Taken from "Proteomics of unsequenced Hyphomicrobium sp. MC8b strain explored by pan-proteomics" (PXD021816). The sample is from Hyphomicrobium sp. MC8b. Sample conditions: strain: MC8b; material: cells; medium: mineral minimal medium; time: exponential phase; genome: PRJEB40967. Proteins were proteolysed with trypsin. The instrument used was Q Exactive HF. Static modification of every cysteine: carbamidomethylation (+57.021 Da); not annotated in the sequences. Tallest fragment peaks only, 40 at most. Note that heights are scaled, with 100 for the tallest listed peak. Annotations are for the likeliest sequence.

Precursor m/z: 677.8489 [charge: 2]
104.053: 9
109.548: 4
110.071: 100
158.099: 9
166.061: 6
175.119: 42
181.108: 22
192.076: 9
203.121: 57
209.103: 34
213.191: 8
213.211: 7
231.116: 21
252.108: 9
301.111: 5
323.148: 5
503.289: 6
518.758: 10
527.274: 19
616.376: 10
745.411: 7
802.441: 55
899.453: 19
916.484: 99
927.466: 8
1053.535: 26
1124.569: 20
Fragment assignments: [(110.071, "imm. H"), (916.484, "y8"), (203.121, "a2"), (802.441, "y7"), (175.119, "y1"), (209.103, "internal AH"), (1053.535, "y9"), (181.108, "internal AH-28"), (231.116, "b2"), (1124.569, "y10"), (899.453, "y8-17"), (527.274, "y9^2"), (616.376, "y5"), (518.758, "y9-17^2"), (104.053, "imm. M"), (252.108, "internal HN"), (745.411, "y6"), (503.289, "y4"), (323.148, "internal AHN"), (301.111, "internal NGE")]
Leading candidate: MVAHNGEINTLR
Match confidence: 99%
Other contenders: none close
Formula: C56H95N19O18S
Precursor mass error: +0.7 ppm
Matched intensity: 92%
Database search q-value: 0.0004
Observed mass: 1353.683 Da